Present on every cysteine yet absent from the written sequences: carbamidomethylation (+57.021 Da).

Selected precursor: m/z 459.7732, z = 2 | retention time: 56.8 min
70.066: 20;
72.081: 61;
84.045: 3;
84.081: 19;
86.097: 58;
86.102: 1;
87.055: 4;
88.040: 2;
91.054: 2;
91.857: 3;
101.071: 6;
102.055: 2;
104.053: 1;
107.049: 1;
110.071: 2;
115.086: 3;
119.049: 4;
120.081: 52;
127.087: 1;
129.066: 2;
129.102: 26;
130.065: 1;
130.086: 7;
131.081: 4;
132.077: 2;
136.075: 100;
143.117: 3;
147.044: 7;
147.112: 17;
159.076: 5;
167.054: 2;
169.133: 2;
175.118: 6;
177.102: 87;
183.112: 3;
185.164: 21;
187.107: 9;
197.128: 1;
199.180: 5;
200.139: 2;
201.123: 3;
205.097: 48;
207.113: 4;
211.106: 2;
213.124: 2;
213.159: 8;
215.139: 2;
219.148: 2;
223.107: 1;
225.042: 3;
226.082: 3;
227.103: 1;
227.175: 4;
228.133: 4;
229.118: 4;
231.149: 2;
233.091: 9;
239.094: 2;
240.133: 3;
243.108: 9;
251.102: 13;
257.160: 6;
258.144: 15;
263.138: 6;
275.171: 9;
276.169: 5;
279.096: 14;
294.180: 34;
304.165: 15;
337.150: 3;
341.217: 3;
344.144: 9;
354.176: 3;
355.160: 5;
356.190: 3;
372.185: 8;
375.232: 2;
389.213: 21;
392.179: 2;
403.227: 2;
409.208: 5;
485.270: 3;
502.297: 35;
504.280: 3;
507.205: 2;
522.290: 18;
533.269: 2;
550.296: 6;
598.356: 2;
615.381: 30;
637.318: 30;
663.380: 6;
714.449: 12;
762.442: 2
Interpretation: GFVIINQK
Reliability: very strong, 99%
Theoretical neutral mass: 917.5335 Da | Intensity explained: 60% | Bond coverage: 6 of 7 | Source protein: T-complex protein 1 subunit zeta (CCT6, P39079) | Observed mass: 917.532 Da
Fragment assignments:
177.102,a2+
72.081,imm. V
86.097,imm. L/I
120.081,imm. F
205.097,b2+
502.297,y4+
615.381,y5+
129.102,y1-H2O+
185.164,int(VI-CO)
389.213,y3+
84.081,imm. K-NH3
147.112,y1+
304.165,b3+
258.144,y2-NH3+
714.449,y6+
243.108,int(NQ)
275.171,y2+
372.185,y3-NH3+
213.159,int(VI)
130.086,y1-NH3+
101.071,imm. Q
257.160,y2-H2O+
199.180,int(II-CO)
276.169,a3+
228.133,int(IN)
87.055,imm. N
227.175,int(II)
84.045,imm. Q-NH3
485.270,y4-NH3+
341.217,int(IIN)
356.190,int(INQ)
200.139,int(IN-CO)
598.356,y5-NH3+

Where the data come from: The sample derives from Saccharomyces cerevisiae. Sample conditions: strain: S288c (ATCC 204508); material: tryptic digest of whole cells with spiked-in protein digests; spike-in mixture: sample 1. Enzyme: trypsin. Setup: Q Exactive, HCD.